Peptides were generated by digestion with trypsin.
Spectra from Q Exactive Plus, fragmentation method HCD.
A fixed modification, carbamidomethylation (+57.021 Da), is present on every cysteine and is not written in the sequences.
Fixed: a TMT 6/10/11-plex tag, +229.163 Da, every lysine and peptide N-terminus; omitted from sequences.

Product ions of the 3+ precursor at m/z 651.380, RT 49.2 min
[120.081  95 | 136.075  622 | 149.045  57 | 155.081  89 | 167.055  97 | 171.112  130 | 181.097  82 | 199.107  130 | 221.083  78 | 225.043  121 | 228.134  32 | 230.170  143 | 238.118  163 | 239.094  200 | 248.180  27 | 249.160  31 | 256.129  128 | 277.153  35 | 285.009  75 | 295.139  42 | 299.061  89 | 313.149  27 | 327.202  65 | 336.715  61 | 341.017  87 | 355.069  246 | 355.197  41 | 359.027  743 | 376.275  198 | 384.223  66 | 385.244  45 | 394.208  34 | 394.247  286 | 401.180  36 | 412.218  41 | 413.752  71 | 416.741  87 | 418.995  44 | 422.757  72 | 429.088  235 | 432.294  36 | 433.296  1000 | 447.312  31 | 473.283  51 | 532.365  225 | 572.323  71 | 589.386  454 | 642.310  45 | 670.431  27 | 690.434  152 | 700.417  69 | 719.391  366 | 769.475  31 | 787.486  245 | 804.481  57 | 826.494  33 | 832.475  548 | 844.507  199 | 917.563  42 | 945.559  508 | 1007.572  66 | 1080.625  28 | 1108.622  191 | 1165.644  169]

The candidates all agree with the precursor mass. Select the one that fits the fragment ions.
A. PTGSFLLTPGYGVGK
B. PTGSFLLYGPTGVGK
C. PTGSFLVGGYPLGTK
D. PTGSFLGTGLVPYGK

B
The matched b and y ions number 9 for A, 16 for B, 4 for C and 5 for D.

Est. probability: 0.99
Interpreted peaks: 120.081 = Imm-F; 136.075 = Imm-Y; 155.081 = int GP; 171.112 = int PT-CO; 181.097 = int PT-H2O; 199.107 = int PT; 230.170 = tag ion; 238.118 = int GPT-H2O; 249.160 = int LY-CO; 256.129 = int GPT; 277.153 = int LY; 313.149 = int GPTG; 336.715 = y5-H2O²⁺; 355.197 = int PTGV; 376.275 = y1; 385.244 = y6-H2O²⁺; 394.247 = y6²⁺; 412.218 = int PTGVG; 413.752 = y7-H2O²⁺; 422.757 = y7²⁺; 433.296 = y2; 532.365 = y3; 572.323 = b4; 589.386 = y4; 690.434 = y5; 719.391 = b5; 769.475 = y6-H2O; 787.486 = y6; 804.481 = a6; 826.494 = y7-H2O; 832.475 = b6; 844.507 = y7; 917.563 = a7; 945.559 = b7; 1007.572 = y8; 1080.625 = a8; 1108.622 = b8; 1165.644 = b9